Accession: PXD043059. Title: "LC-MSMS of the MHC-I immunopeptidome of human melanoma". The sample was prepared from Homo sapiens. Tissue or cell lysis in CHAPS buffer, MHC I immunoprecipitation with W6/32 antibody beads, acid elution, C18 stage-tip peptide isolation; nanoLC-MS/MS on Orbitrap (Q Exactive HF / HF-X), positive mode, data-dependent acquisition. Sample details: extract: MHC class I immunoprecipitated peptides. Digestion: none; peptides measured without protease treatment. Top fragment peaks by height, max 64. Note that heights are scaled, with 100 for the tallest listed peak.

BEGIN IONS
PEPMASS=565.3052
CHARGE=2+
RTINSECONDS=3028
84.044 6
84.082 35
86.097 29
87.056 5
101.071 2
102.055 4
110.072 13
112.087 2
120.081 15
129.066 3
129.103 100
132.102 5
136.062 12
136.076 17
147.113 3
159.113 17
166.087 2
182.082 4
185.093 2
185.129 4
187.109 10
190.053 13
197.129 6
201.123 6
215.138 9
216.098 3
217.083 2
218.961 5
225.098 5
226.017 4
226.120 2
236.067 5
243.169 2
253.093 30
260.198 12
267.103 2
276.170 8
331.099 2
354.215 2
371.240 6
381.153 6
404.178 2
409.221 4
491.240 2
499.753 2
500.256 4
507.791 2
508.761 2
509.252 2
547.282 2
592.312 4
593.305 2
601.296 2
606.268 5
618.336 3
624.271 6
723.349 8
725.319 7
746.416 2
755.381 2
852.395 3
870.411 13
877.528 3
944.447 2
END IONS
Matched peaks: y1 132.10, y2 260.20, y8++ 507.79, b2 253.09, b3 381.15, b4 509.25, b5 624.27, b6 723.35, b7 870.41, b8++ 499.75, y2-NH3 243.17, b4-H2O 491.24, b5-H2O 606.27, b7-H2O 852.40, a2 225.10, Imm-Q-NH3 84.04, Imm-K-NH3 84.08, Imm-L/I 86.10, Imm-Q 101.07, Imm-H 110.07, Imm-F 120.08
Ranking:
1. DHQKDVFKI [99%]
Molecular formula: C51H80N14O15; Cleavages seen: 8 of 8; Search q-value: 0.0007; Organism: Homo sapiens; Neutral mass: 1128.596 Da; Residues whose order the peaks leave open: none